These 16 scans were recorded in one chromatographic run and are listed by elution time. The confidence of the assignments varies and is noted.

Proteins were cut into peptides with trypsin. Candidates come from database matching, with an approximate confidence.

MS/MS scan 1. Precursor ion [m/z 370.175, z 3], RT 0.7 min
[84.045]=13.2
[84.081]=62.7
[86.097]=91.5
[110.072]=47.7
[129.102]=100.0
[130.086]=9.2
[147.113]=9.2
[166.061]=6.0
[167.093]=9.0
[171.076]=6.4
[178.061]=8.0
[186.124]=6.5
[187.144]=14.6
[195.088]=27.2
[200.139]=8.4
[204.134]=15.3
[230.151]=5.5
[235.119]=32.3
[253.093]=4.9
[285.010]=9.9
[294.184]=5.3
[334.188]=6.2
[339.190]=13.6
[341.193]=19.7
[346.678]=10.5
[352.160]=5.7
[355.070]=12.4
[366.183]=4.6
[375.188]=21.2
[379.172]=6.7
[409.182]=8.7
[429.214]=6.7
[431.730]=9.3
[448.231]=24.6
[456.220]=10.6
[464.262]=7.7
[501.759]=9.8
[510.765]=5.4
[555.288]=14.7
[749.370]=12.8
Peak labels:
* 129.102 = y1-H2O
* 86.097 = Imm-L/I
* 84.081 = Imm-K-NH3
* 110.072 = Imm-H
* 84.045 = Imm-Q-NH3
* 147.113 = y1
* 130.086 = y1-NH3
* 429.214 = y7-NH3++
* 171.076 = b2-CH4SO
* 294.184 = y2
ID: SM[+15.9949]QDSLHFK (confidence 0.90)
Elemental formula: C47H73N13O16S; Share of listed intensity explained: 50%; Backbone bonds with an ion: 2 of 8

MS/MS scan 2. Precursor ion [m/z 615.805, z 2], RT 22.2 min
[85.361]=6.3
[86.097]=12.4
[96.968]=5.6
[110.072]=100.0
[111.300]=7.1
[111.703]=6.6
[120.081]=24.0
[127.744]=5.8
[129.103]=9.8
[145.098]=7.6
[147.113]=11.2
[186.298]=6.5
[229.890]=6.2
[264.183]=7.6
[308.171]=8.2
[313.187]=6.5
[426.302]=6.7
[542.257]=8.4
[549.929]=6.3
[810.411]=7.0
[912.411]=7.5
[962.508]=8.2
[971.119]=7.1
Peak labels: none made
ID: unassigned

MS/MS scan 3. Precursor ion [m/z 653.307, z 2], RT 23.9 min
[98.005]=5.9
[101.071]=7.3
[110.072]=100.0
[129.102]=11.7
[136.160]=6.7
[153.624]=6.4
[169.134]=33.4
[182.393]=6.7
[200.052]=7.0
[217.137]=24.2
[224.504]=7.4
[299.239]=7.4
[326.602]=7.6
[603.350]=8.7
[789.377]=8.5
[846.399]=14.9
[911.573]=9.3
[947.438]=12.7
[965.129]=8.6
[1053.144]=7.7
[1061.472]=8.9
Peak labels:
* 217.137 = a2
* 846.399 = y8
* 947.438 = y9
* 1061.472 = y10
* 789.377 = y7
ID: LMNTGGGIEEER (confidence 0.90)
Elemental formula: C52H88N16O21S; Share of listed intensity explained: 22%; Backbone bonds with an ion: 4 of 11

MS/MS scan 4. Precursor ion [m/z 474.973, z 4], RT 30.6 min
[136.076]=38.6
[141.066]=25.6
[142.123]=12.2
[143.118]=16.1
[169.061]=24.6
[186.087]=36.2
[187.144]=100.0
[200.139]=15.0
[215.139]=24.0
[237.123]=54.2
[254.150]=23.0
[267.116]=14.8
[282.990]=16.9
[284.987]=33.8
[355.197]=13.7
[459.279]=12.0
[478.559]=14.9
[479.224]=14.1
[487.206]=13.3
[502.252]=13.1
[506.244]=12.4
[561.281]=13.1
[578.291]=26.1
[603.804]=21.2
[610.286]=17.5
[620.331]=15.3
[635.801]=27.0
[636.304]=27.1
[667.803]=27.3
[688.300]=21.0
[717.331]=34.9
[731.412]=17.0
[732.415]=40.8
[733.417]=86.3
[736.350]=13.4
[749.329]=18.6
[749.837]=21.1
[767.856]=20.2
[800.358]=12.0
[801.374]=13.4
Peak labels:
* 136.076 = Imm-Y
* 186.087 = b2
* 717.331 = y12-CH4SO++
* 667.803 = y11++
* 636.304 = y11-CH4SO++ isotope
* 635.801 = y11-CH4SO++
* 578.291 = y10-CH4SO++
* 169.061 = b2-NH3
* 749.837 = y12++ isotope
* 749.329 = y12++
* 610.286 = y10++
* 561.281 = y5-CH4SO
ID: ANLTYDSDRVHM[+15.9949]VM[+15.9949]GR (confidence 0.90)
Elemental formula: C77H125N25O27S2; Share of listed intensity explained: 31%; Backbone bonds with an ion: 4 of 15

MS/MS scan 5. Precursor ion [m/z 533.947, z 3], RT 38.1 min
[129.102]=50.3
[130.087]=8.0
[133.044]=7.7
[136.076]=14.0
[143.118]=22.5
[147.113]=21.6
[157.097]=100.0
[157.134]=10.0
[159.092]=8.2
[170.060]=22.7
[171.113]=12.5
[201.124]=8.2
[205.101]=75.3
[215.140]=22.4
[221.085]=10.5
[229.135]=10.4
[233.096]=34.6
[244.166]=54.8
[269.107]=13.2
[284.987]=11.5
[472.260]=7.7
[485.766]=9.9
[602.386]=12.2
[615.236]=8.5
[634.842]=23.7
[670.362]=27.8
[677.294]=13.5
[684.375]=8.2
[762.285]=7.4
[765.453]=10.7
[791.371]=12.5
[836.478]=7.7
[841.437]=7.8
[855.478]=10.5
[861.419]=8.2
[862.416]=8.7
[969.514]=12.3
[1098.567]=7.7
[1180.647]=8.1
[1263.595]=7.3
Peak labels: none made
ID: unassigned

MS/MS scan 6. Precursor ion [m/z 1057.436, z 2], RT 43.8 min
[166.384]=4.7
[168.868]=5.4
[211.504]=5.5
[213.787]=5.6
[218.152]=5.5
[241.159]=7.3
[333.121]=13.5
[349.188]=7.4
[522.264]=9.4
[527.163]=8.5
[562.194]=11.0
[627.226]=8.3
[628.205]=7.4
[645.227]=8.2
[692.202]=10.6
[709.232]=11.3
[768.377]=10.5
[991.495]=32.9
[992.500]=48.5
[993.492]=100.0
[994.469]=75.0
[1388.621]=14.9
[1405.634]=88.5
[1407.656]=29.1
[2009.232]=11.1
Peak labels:
* 1405.634 = y13
* 994.469 = y9
* 1388.621 = y13-NH3
* 709.232 = b6
* 562.194 = b5
* 692.202 = b6-NH3
* 768.377 = y7
* 349.188 = y3
* 218.152 = y2
ID: DNM[+15.9949]QGM[+15.9949]PANEPEYGQAMAK (confidence 0.90)
Elemental formula: C85H132N24O33S3; Share of listed intensity explained: 43%; Backbone bonds with an ion: 6 of 18

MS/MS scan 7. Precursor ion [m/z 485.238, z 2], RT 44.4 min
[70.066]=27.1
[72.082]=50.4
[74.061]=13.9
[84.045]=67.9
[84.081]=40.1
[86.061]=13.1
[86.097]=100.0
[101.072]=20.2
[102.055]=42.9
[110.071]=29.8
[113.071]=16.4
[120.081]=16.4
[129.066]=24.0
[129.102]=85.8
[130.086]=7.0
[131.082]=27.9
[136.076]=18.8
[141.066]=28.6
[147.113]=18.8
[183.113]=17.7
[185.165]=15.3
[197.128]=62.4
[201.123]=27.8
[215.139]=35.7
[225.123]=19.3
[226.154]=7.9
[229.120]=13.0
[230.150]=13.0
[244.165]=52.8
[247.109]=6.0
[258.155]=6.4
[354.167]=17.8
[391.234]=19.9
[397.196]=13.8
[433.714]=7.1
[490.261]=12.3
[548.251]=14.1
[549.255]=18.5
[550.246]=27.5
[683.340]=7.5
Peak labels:
* 129.102 = y1-H2O
* 84.045 = Imm-E-H2O
* 244.165 = y2
* 102.055 = Imm-E
* 84.081 = Imm-K-NH3
* 141.066 = b2-H2O
* 131.082 = a2
* 70.066 = Imm-P
* 101.072 = Imm-Q
* 391.234 = y3
* 136.076 = Imm-Y
* 147.113 = y1
* 120.081 = Imm-F
* 74.061 = Imm-T
* 397.196 = y6-H2O++
* 226.154 = y2-H2O
* 683.340 = y5
* 130.086 = y1-NH3
ID: GTQYEFPK (confidence 0.85)
Elemental formula: C45H64N10O14; Share of listed intensity explained: 49%; Backbone bonds with an ion: 4 of 7

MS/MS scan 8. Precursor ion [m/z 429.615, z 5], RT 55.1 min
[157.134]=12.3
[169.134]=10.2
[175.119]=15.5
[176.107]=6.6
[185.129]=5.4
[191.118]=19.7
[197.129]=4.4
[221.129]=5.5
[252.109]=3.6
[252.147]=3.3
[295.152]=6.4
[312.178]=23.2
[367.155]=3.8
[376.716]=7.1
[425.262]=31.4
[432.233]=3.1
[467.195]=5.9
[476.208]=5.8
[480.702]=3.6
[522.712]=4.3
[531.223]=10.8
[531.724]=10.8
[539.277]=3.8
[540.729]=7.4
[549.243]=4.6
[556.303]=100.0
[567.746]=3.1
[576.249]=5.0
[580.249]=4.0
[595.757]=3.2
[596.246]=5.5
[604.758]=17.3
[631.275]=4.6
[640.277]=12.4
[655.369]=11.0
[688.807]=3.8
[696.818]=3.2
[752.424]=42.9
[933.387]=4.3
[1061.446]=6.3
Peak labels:
* 556.303 = y4
* 752.424 = y6
* 425.262 = y3
* 312.178 = y2
* 175.119 = y1
* 157.134 = a2
* 655.369 = y5
* 169.134 = internal PV-CO
* 376.716 = y6++
* 295.152 = y2-NH3
* 185.129 = b2
* 197.129 = internal PV
* 539.277 = y4-NH3
* 252.109 = internal HN
* 696.818 = b12++
* 432.233 = y7-NH3++
ID: LAFTNEHNHAEQPVMIHR (confidence 0.90)
Elemental formula: C93H142N30O27S; Share of listed intensity explained: 64%; Backbone bonds with an ion: 7 of 17; Source protein: Threonine--tRNA ligase (thrS, A0AB36S321); Location: 470-487; Species: Helicobacter pylori

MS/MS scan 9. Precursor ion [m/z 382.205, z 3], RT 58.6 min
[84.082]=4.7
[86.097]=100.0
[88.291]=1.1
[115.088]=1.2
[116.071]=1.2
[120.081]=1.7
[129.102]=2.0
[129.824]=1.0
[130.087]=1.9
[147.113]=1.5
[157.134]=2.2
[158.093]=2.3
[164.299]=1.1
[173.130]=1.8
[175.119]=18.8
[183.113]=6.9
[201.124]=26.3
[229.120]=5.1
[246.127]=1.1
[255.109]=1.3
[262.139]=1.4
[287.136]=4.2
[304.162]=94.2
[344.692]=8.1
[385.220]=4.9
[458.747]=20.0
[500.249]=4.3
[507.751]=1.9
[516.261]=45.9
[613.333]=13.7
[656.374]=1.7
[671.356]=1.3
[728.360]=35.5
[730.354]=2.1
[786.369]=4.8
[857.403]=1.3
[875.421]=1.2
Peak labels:
* 86.097 = Imm-L/I
* 304.162 = y2
* 516.261 = y8++
* 201.124 = a2
* 458.747 = y7++
* 175.119 = y1
* 613.333 = b5
* 344.692 = y5++
* 229.120 = b2
* 385.220 = internal IDR
* 500.249 = internal DIDR
* 287.136 = y2-NH3
* 158.093 = y1-NH3
* 507.751 = y8-NH3++
* 671.356 = y5-NH3
ID: IDIDRIDER (confidence 0.85)
Elemental formula: C47H81N15O18; Share of listed intensity explained: 82%; Backbone bonds with an ion: 6 of 8; Source protein: DNA-directed RNA polymerase subunit omega (rpoZ, P60325); Location: 65-73; Species: Helicobacter pylori

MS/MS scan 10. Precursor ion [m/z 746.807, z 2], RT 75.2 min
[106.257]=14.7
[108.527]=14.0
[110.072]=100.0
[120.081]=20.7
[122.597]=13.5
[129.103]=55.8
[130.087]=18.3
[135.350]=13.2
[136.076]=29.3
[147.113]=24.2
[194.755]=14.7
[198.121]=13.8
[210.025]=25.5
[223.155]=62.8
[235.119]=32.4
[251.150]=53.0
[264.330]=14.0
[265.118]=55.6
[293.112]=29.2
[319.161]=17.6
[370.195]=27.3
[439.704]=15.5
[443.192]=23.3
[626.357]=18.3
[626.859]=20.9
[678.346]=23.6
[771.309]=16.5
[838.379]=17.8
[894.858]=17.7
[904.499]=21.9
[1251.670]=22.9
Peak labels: none made
ID: none found

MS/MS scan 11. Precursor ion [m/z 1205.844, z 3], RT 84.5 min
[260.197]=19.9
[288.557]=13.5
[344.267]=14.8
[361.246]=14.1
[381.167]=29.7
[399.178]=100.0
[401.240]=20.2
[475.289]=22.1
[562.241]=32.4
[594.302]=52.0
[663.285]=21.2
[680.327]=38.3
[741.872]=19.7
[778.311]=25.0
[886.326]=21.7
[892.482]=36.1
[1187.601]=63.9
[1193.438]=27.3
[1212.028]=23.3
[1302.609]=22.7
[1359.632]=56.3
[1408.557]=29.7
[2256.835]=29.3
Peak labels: none made
ID: no reliable match

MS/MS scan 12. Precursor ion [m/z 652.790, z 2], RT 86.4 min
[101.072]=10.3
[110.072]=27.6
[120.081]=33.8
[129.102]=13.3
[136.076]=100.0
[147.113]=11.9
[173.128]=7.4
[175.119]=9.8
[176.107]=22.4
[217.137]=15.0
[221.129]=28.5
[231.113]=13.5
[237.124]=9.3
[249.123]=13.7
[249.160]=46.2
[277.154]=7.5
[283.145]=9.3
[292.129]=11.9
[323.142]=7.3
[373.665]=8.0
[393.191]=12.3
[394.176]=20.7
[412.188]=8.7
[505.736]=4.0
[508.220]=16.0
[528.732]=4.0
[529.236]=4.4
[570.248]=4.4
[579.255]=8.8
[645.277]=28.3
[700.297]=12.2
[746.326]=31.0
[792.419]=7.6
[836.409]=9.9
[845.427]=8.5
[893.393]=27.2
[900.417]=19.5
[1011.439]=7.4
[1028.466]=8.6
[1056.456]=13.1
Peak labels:
* 136.076 = Imm-Y
* 120.081 = Imm-F
* 746.326 = y6
* 221.129 = a2
* 645.277 = y5
* 110.072 = Imm-H
* 893.393 = y7
* 394.176 = b3-H2O
* 508.220 = y4
* 249.123 = b2
* 231.113 = b2-H2O
* 1056.456 = y8
* 393.191 = y3
* 175.119 = y1
* 579.255 = y9++
* 412.188 = b3
* 373.665 = y6++
* 323.142 = y5++
* 570.248 = y9-H2O++
* 529.236 = y8++ isotope
* 528.732 = y8++
ID: FTYFTHDMSR (confidence 0.99)
Elemental formula: C59H81N15O17S; Share of listed intensity explained: 63%; Backbone bonds with an ion: 8 of 9
Likely co-fragmented peptide: IYQSLSDM[+15.9949]GFK [z=2] - y1 147.113, b2 277.154, y6 700.297, y8 900.417, b9 1011.439, y9 1028.466

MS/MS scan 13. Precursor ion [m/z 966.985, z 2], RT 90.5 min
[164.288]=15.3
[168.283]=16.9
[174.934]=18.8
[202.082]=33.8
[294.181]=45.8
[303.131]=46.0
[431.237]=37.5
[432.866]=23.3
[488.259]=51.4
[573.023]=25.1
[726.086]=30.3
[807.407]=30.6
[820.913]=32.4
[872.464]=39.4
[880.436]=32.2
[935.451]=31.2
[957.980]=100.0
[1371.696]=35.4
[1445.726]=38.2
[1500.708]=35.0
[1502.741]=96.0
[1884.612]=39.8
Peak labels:
* 957.980 = prec-H2O++
* 1502.741 = b14
* 488.259 = y4
* 303.131 = b3
* 294.181 = y2
* 872.464 = y8
* 1445.726 = b13
* 431.237 = y3
* 1500.708 = y13-NH3
* 202.082 = b2
* 807.407 = y14-NH3++
ID: SNTLFNNNRPSSLGHFK (confidence 0.90)
Elemental formula: C84H129N27O26; Share of listed intensity explained: 65%; Backbone bonds with an ion: 6 of 16; Source protein: ADP-glyceromanno-heptose 6-epimerase (rfaD, A0AB37V1K7); Location: 47-63; Species: Helicobacter pylori

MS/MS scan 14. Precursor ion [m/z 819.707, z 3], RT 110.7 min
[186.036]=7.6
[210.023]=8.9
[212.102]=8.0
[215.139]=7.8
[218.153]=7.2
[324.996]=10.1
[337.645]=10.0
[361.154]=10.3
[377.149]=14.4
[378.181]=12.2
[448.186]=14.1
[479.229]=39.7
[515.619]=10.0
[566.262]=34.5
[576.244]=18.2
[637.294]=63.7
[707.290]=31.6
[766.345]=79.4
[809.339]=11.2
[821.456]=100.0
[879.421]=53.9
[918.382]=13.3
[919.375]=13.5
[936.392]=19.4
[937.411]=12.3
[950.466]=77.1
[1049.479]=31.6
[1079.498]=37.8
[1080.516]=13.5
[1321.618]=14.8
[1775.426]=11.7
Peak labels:
* 766.345 = y7
* 950.466 = y9
* 637.294 = y6
* 879.421 = y8
* 479.229 = y4
* 1079.498 = y10
* 566.262 = y5
* 1049.479 = b9
* 707.290 = b6
* 936.392 = b8
* 576.244 = b5
* 1321.618 = y12
* 377.149 = b3
* 448.186 = b4
* 919.375 = b8-NH3
* 918.382 = b8-H2O
* 378.181 = y3
* 361.154 = y3-NH3
* 218.153 = y2
ID: M[+15.9949]TQAQMTQLSNQEALEASTC[+57.0215]AK (confidence 0.99)
Elemental formula: C97H165N29O39S3; Share of listed intensity explained: 74%; Backbone bonds with an ion: 16 of 21; Source protein: Outer membrane beta-barrel protein HofF (hofF, A0ABD7CCT8); Location: 154-175; Species: Helicobacter pylori

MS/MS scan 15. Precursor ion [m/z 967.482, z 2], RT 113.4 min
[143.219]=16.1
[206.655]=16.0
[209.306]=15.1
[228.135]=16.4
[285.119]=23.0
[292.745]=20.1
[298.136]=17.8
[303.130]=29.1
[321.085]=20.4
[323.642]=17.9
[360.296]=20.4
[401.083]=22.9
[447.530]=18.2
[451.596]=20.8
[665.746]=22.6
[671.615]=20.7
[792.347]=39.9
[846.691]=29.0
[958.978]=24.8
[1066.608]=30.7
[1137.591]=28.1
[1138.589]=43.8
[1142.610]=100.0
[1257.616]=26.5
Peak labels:
* 1142.610 = y10
* 792.347 = b7
* 303.130 = b3
* 958.978 = prec-NH3++
* 285.119 = b3-H2O
ID: SNTLFDNNRPSSLGHFK (confidence 0.55)

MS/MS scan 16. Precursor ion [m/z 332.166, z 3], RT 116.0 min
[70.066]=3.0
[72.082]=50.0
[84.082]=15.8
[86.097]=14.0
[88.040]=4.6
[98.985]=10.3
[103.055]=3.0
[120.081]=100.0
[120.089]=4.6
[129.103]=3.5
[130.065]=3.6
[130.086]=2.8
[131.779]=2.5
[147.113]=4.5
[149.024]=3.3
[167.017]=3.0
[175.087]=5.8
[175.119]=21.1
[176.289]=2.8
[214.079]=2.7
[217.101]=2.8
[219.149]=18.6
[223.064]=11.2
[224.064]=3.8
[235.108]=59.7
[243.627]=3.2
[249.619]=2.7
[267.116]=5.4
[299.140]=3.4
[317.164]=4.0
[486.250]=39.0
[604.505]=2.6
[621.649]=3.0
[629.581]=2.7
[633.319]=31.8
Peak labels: none made
ID: unidentified